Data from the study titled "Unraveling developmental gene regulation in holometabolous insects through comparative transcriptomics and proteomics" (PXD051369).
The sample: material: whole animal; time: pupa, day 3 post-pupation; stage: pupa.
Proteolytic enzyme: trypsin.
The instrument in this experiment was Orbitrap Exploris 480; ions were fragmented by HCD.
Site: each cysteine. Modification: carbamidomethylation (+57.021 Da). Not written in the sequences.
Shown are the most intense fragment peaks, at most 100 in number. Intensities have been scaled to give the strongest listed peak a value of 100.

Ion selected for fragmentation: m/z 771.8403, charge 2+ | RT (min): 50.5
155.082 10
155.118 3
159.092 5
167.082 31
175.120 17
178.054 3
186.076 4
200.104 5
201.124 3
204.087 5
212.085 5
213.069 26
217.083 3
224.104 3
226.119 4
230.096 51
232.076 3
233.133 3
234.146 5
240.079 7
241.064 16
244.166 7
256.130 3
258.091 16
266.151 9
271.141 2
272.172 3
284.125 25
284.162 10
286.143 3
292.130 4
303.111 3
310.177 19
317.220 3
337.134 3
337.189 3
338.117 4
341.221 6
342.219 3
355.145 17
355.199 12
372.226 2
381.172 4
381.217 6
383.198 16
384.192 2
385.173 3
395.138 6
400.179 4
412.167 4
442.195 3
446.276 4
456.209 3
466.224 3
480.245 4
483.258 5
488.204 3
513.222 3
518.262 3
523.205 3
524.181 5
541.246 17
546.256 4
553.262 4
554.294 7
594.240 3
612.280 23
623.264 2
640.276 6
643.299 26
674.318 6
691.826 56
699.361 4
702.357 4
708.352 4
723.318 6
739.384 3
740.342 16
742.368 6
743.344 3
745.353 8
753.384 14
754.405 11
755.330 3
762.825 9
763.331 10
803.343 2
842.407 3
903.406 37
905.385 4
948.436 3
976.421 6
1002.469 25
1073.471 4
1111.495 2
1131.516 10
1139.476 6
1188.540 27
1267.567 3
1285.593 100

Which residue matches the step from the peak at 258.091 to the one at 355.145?
The separation is 97.054, consistent with proline (P) at residue mass 97.053.

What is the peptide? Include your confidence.
- CPPGEVYQACAYK 99%

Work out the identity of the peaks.
1285.593 (y(11)), 691.826 (y(12)++), 230.096 (a(2)), 903.406 (y(7)), 1188.540 (y(10)), 643.299 (y(11)++), 284.125 (int(PGE)), 1002.469 (y(8)), 612.280 (y(5)), 310.177 (y(2)), 541.246 (y(4)), 355.145 (b(3)), 258.091 (b(2)), 740.342 (y(6)), 1131.516 (y(9)), 763.331 (precursor-NH3++), 155.082 (int(PG)), 240.079 (b(2)-H2O), 723.318 (y(6)-NH3), 640.276 (b(6)), 395.138 (int(CAY)), 381.217 (y(3)), 674.318 (int(PGEVYQ)), 200.104 (int(QA)), 292.130 (int(YQ)), 546.256 (int(PGEVY)), 480.245 (int(PPGEV)), 412.167 (b(4)), 303.111 (int(ACA)), 232.076 (int(AC)), 286.143 (int(GEV)), 337.134 (b(3)-H2O), 803.343 (b(7))

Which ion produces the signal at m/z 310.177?
mz=310.177; ion=y(2); description=the last 2 residues (YK), charge 1+

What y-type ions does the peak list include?
y2, y3, y4, y5, y6, y7, y8, y9, y10, y11 and y12.

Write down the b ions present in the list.
b2, b3, b4, b6 and b7.